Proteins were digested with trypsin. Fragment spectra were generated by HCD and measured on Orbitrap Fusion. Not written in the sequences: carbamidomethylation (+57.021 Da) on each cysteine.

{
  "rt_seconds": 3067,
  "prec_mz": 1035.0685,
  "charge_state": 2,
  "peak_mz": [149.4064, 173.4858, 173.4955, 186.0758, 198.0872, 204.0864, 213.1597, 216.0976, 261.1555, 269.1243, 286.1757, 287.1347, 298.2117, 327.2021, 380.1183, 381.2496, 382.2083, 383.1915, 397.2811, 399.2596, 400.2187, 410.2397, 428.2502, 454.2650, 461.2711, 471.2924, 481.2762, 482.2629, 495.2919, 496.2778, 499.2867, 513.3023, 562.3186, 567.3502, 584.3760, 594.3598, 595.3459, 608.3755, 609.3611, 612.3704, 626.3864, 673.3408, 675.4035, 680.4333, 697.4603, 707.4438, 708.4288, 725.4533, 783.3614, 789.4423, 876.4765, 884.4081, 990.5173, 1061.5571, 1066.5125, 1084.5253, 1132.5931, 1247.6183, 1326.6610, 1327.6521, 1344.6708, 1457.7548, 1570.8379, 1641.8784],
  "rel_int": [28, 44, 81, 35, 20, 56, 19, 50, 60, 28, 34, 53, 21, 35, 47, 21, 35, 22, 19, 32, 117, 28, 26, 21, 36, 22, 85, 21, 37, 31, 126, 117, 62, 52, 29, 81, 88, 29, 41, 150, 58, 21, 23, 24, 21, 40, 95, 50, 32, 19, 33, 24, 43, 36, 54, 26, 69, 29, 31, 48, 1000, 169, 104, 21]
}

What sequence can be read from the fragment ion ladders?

Precursor neutral mass is 2068.122 Da (m/z 1035.0685, charge state 2+).

y series | from C-terminus | start H2O + H+ (19.018):
y 261.1555: +242.1377 = maybe E + L/I, or K + N; order not shown
y 461.2711: +200.1156 = maybe L/I + S, or T + V; order not shown
y 562.3186: +101.0475 = T
y 675.4035: +113.0849 = L/I
y 789.4423: +114.0388 = N
y 876.4765: +87.0342 = S
y 990.5173: +114.0408 = N
y 1061.5571: +71.0398 = A
y 1132.5931: +71.0360 = A
y 1247.6183: +115.0252 = D
y 1344.6708: +97.0525 = P
y 1457.7548: +113.0840 = L/I
y 1570.8379: +113.0831 = L/I
y 1641.8784: +71.0405 = A
Delta mass, final y ion to intact peptide (MH+): 427.25 = an unassigned stretch

b ladder, read from the N-terminal end, beginning with a proton (1.007):
b2 213.1597: +212.1524 = maybe L/I + V; order not shown
b3 327.2021: +114.0424 = N
b4 428.2502: +101.0481 = T
b5 499.2867: +71.0365 = A
b6 612.3704: +113.0837 = L/I
b7 725.4533: +113.0829 = L/I

So far the sequence reads [gap 212.1524]NTALLPDAANSNLT[gap 200.1156][gap 242.1377], with masses in place of the unread parts. I and L are not distinguished.

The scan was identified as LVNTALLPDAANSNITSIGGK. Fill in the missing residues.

212.1524 Da is LV, whose residues add up to 212.152.
200.1156 Da is SI, whose residues add up to 200.116.
242.1377 Da is GGK, whose residues add up to 242.138.
The whole peptide comes to 2068.116 Da, against 2068.122 measured.

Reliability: near certain
Fragment ions: {"NT-H2O internal": 198.0872, "b_2": 213.1597, "NT internal": 216.0976, "y_3": 261.1555, "NTA-H2O internal": 269.1243, "TAL internal": 286.1757, "NTA internal": 287.1347, "ALL internal": 298.2117, "b_3": 327.2021, "TALL internal": 399.2596, "NTAL internal": 400.2187, "b_4-H2O": 410.2397, "b_4": 428.2502, "y_5": 461.2711, "a_5": 471.2924, "b_5-H2O": 481.2762, "b_5-NH3": 482.2629, "b_5": 499.2867, "y_6": 562.3186, "a_6": 584.3760, "b_6-H2O": 594.3598, "b_6-NH3": 595.3459, "b_6": 612.3704, "y_7": 675.4035, "a_7": 697.4603, "b_7-H2O": 707.4438, "b_7-NH3": 708.4288, "b_7": 725.4533, "y_8": 789.4423, "y_9": 876.4765, "y_10": 990.5173, "y_11": 1061.5571, "y_12": 1132.5931, "y_13": 1247.6183, "y_14-H2O": 1326.6610, "y_14-NH3": 1327.6521, "y_14": 1344.6708, "y_15": 1457.7548, "y_16": 1570.8379, "y_17": 1641.8784}